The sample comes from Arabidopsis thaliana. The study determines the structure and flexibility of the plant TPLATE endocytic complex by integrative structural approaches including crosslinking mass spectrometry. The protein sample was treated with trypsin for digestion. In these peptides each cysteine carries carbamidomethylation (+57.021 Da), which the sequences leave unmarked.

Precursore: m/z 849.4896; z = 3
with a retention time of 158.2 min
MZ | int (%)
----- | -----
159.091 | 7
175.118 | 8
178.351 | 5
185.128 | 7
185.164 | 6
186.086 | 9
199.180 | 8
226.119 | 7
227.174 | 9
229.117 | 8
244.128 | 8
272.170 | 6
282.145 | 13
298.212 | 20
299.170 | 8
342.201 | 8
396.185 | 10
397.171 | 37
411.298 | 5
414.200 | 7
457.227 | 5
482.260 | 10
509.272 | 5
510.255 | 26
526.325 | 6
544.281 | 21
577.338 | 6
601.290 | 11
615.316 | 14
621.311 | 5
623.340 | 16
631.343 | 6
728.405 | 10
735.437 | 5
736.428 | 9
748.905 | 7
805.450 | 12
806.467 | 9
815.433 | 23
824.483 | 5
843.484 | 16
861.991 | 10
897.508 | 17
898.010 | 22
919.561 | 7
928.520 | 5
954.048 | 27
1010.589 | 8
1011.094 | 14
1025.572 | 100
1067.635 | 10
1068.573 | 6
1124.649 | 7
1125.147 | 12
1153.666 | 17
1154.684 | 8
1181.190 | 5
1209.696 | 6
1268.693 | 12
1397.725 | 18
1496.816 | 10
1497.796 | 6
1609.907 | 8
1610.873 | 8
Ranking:
- QGLDLLLAILVEDKPISLAPNSAR [0.99]
Modifications: none
Molecular formula: C114H196N30O35
Calculated monoisotopic mass: 2545.4479 Da
Intensity explained: 86%
Bonds covered: 20 of 23
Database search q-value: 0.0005
Peak identities: 175.12 = y1 | 544.28 = y5 | 615.32 = y6 | 728.41 = y7 | 815.43 = y8 | 928.52 = y9 | 1025.57 = y10 | 1153.67 = y11 | 577.34 = y11^2 | 1268.69 = y12 | 1397.73 = y13 | 1496.82 = y14 | 748.91 = y14^2 | 1609.91 = y15 | 805.45 = y15^2 | 861.99 = y16^2 | 897.51 = y17^2 | 954.05 = y18^2 | 1010.59 = y19^2 | 1124.65 = y21^2 | 1181.19 = y22^2 | 1209.70 = y23^2 | 186.09 = b2 | 299.17 = b3 | 414.20 = b4 | 824.48 = b8 | 282.15 = b3-NH3 | 396.19 = b4-H2O | 397.17 = b4-NH3 | 509.27 = b5-H2O | 510.26 = b5-NH3 | 623.34 = b6-NH3 | 735.44 = b7-H2O | 736.43 = b7-NH3 | 806.47 = b8-H2O | 919.56 = b9-H2O | 843.48 = precursor-H2O^3 | 185.13 = int LA | 199.18 = int LL-CO | 227.17 = int LL | 229.12 = int LD | 244.13 = int DK | 298.21 = int LLA | 342.20 = int LDL | 411.30 = int LLLA | 457.23 = int LVED | 898.01 = y17^2 13C | 1011.09 = y19^2 13C | 1125.15 = y21^2 13C